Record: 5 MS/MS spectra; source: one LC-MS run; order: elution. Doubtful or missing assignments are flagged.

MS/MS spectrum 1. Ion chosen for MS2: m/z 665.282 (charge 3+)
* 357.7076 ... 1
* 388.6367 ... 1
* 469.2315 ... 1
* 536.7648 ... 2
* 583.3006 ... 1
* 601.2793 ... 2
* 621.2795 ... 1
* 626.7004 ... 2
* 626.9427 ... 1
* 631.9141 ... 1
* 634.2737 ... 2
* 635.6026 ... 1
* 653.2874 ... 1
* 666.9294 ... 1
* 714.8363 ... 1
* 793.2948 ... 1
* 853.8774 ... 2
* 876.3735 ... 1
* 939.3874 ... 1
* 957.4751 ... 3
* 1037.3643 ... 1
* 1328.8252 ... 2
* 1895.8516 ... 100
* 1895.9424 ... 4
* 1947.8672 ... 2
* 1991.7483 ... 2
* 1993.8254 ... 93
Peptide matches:
* S[+79.9663]RENPEEDEDQRNPAK, probability 60%
* something unlisted, probability 40%
Interpreted peaks: y8 = 957.4751; y9^2+ = 536.7648; y10^2+ = 601.2793; b6 = 793.2948; b8 = 1037.3643; b6-NH3^2+ = 388.6367; b8-H3PO4 = 939.3874; p = 1993.8254

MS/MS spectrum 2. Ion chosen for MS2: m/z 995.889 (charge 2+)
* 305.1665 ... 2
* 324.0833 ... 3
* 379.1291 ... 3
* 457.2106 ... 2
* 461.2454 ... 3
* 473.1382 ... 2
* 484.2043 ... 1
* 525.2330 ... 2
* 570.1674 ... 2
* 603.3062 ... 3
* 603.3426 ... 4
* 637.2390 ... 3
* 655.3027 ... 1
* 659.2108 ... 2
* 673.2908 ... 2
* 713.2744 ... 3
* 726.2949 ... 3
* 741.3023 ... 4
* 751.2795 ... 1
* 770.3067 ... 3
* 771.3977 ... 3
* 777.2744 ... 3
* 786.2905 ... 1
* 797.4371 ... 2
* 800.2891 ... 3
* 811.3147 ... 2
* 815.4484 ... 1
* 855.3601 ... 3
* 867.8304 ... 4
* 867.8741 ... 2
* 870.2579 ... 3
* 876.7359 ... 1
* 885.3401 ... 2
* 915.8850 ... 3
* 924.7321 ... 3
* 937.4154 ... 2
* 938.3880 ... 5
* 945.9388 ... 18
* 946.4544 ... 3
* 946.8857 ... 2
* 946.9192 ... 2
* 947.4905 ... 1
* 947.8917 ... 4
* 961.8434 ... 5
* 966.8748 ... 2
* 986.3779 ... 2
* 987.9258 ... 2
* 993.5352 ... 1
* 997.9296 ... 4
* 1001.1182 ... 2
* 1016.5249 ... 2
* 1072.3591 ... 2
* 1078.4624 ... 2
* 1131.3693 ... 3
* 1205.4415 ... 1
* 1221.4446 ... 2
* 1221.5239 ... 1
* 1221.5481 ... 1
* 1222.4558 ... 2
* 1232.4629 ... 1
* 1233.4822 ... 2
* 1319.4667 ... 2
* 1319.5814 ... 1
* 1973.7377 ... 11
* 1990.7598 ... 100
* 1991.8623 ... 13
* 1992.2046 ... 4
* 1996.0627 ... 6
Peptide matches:
* QEPTSESSMEDS[+79.9663]PTTER, probability 90%
Interpreted peaks: y5 = 603.3062; y6 = 770.3067; y7 = 885.3401; y10 = 1232.4629; y11 = 1319.4667; b11 = 1221.4446; y11-H3PO4 = 1221.5239; b5-H2O = 525.2330; b7-H2O = 741.3023; p-H3PO4^2+ = 946.8857; p = 1990.7598; b11 iso1 = 1222.4558

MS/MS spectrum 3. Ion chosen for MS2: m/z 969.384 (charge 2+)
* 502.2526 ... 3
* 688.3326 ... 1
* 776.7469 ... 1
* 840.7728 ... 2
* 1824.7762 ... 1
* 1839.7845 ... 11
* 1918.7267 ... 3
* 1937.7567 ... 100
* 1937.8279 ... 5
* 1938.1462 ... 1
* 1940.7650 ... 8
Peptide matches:
* GHTASES[+79.9663]DEQQWPEEK, probability 25%
* GHTAS[+79.9663]ESDEQQWPEEK, probability 25%
* GHT[+79.9663]ASESDEQQWPEEK, probability 10%
* something unlisted, probability 40%
Localization is not certain.
Interpreted peaks for the first candidate: y4 = 502.2526; y5 = 688.3326; p = 1937.7567

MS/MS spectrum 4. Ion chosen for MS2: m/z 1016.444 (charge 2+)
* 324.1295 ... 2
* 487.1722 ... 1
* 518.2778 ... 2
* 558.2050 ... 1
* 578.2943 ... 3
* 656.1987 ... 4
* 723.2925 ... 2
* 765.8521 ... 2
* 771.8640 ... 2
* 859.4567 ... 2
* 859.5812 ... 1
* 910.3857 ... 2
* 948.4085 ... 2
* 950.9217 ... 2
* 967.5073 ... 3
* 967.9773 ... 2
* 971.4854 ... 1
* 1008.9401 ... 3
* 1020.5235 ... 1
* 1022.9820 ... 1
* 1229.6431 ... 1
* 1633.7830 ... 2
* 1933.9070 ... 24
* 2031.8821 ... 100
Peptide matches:
* S[+79.9663]SQGSEFLEEPDKLEEK, probability 25%
* SS[+79.9663]QGSEFLEEPDKLEEK, probability 25%
* SSQGS[+79.9663]EFLEEPDKLEEK, probability 10%
* something unlisted, probability 40%
Localization is not certain.
Interpreted peaks for the first candidate: y4 = 518.2778; y10 = 1229.6431; b6 = 656.1987; b6-H3PO4 = 558.2050; p = 2031.8821

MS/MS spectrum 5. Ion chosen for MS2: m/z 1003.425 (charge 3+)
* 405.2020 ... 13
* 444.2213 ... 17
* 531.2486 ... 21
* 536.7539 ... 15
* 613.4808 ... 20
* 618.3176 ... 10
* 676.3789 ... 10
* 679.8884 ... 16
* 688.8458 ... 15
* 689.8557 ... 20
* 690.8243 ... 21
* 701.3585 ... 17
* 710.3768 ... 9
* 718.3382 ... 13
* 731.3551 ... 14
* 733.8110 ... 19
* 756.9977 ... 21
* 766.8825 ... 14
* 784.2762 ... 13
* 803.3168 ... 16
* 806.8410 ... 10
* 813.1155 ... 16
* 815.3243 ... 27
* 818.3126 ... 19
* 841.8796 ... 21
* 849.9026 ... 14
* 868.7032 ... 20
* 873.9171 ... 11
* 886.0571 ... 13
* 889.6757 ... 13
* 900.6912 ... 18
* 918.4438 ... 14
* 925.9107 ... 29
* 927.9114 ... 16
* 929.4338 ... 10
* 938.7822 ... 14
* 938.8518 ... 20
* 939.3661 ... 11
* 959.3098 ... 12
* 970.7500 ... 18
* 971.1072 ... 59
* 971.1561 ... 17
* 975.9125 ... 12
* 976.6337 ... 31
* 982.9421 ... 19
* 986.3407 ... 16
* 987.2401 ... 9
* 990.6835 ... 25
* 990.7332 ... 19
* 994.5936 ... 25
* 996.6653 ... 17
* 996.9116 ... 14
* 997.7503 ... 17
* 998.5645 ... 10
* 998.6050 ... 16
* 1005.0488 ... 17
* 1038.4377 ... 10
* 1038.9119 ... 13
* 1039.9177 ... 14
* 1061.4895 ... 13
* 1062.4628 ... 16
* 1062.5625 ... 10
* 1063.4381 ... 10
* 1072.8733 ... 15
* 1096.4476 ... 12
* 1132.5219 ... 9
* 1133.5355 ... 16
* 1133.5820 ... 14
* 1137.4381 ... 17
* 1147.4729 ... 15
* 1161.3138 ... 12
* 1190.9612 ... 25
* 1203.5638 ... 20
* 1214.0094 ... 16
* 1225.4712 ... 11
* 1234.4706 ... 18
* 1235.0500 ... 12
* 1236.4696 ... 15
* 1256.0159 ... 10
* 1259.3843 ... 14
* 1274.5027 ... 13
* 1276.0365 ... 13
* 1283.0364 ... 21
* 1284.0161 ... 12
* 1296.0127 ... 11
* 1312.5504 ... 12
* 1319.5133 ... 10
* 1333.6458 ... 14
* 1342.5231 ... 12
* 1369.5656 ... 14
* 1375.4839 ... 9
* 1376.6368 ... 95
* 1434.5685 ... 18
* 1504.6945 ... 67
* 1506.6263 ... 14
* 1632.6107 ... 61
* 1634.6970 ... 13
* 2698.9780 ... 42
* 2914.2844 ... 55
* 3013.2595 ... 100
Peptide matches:
* S[+79.9663]EPVKEES[+79.9663]SELEQPFAQDTSSVGPDR, probability 40%
* S[+79.9663]EPVKEESS[+79.9663]ELEQPFAQDTSSVGPDR, probability 35%
* SEPVKEES[+79.9663]S[+79.9663]ELEQPFAQDTSSVGPDR, probability 15%
Localization is not certain.
Interpreted peaks for the first candidate: y4 = 444.2213; y10 = 1061.4895; y10^2+ = 531.2486; y11 = 1132.5219; y13 = 1376.6368; y14 = 1504.6945; y16^2+ = 873.9171; b11 = 1375.4839; b13 = 1632.6107; b15^2+ = 938.8518; b22^2+ = 1283.0364; y17-H2O^2+ = 929.4338; b19-H2O^2+ = 1137.4381; b22-NH3^2+ = 1274.5027; p-H3PO4^3+ = 970.7500; p-NH3^3+ = 997.7503

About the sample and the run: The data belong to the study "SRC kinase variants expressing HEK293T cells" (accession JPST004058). Taxonomy: Homo sapiens. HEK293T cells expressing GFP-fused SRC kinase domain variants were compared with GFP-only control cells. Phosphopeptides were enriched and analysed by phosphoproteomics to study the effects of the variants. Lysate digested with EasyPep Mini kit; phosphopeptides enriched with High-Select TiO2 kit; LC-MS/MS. Sample details: strain: HEK293T; material: cell lysate; extract: TiO2 phosphopeptide enrichment; genotype: GFP only (control). Protease used: trypsin.